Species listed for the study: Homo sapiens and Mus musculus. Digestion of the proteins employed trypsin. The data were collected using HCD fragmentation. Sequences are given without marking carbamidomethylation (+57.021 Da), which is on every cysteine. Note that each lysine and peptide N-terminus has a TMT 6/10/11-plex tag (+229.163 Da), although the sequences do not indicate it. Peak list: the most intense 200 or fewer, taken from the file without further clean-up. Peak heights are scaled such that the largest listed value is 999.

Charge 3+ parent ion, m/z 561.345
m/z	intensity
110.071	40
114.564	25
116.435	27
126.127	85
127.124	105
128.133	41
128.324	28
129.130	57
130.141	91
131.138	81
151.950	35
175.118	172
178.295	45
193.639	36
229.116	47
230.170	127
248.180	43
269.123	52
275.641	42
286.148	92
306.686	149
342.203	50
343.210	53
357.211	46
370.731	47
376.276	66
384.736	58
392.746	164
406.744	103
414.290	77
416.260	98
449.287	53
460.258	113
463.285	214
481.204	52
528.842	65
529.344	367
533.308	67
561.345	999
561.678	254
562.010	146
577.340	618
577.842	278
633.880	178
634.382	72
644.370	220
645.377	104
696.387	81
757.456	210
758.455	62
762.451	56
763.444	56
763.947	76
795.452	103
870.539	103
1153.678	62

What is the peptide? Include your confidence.
RPETVLIDLIQR
Posterior probability: 0.99

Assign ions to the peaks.
175.118: y1 | 416.260: y3 | 529.344: y4 | 644.370: y5 | 757.456: y6 | 870.539: y7 | 193.639: b1²⁺ | 306.686: b3²⁺ | 357.211: b4²⁺ | 406.744: b5²⁺ | 463.285: b6²⁺ | 1153.678: b8 | 577.340: b8²⁺ | 633.880: b9²⁺ | 286.148: y2-NH3 | 696.387: b4-NH3 | 795.452: b5-NH3 | 561.345: precursor³⁺ | 229.116: int ID | 342.203: int LID | 230.170: whole tag | 126.127: reporter | 127.124: reporter | 128.133: reporter | 129.130: reporter | 130.141: reporter | 131.138: reporter | 561.678: precursor³⁺+i | 562.010: precursor³⁺+2i | 577.842: b8²⁺+i | 634.382: b9²⁺+i | 645.377: y5+i | 758.455: y6+i